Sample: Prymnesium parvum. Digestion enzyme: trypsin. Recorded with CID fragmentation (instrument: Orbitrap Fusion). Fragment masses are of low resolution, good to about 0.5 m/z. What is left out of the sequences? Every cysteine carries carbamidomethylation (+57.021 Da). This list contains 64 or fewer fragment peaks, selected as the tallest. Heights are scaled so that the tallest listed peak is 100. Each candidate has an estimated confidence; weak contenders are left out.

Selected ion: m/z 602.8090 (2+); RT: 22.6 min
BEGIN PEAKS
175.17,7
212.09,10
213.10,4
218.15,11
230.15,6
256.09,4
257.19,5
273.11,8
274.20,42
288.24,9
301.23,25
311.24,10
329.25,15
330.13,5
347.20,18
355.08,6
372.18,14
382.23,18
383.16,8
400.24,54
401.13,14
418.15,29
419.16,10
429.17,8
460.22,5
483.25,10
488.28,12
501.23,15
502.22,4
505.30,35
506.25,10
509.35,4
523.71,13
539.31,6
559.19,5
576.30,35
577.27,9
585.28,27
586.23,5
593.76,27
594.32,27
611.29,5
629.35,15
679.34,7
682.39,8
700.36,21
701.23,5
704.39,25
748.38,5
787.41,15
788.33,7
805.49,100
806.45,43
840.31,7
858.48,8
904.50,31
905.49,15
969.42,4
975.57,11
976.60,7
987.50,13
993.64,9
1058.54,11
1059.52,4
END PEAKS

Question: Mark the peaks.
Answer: 218.15: y2; 347.20: y3; 418.15: y4; 505.30: y5; 576.30: y6; 704.39: y7; 805.49: y8; 904.50: y9; 975.57: y10; 523.71: y11^2+; 230.15: b3; 301.23: b4; 400.24: b5; 501.23: b6; 629.35: b7; 700.36: b8; 787.41: b9; 858.48: b10; 987.50: b11; 1058.54: b12; 329.25: y3-H2O; 212.09: b3-H2O; 382.23: b5-H2O; 483.25: b6-H2O; 611.29: b7-H2O; 682.39: b8-H2O; 969.42: b11-H2O; 273.11: a4; 372.18: a5; 488.28: y5-NH3 or y10^2+; 593.76: prec-H2O^2+; 401.13: b5 isotope; 419.16: y4 isotope; 502.22: b6 isotope; 506.25: y5 isotope; 577.27: y6 isotope; 701.23: b8 isotope; 806.45: y8 isotope; 905.49: y9 isotope; 976.60: y10 isotope; 1059.52: b12 isotope

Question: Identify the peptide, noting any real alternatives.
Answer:
1. ASAAVTQASAEAK: very strong, 99%

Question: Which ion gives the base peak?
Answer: The annotation at m/z 805.49 is y8, which stands for the last 8 residues (TQASAEAK), charge 1+.

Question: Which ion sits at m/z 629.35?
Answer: The signal at m/z 629.35 corresponds to b7, namely the first 7 residues (ASAAVTQ), charge 1+.